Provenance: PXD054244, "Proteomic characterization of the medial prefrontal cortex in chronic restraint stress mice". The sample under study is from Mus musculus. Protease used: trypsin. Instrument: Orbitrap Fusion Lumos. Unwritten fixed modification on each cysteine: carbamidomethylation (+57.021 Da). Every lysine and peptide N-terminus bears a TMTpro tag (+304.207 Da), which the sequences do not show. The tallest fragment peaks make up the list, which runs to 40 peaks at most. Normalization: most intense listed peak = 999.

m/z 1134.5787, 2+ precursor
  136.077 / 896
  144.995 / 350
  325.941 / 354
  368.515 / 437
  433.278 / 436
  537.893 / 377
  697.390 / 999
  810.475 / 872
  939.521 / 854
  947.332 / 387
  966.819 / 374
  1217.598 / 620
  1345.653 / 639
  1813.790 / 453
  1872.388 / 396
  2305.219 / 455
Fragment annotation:
b1: 433.278
b3: 697.390
b4: 810.475
b5: 939.521
b7: 1217.598
b8: 1345.653
immonium Y: 136.077
Putative peptide: QYTIEYDQISGSGYQLV (fairly confident)
Modifications: only the fixed ones
Chemical formula: C96[13C]7H155N21[15N]2O34
Theoretical neutral mass: 2267.1282 Da
Precursor mass error: +6.4 ppm
Explained intensity: 60%
Bond coverage: 6 of 16
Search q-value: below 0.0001
Organism: Mus musculus
Neutral mass: 2267.143 Da
Residues whose order the peaks leave open: Y2-T3, Y6-D7, I9-V17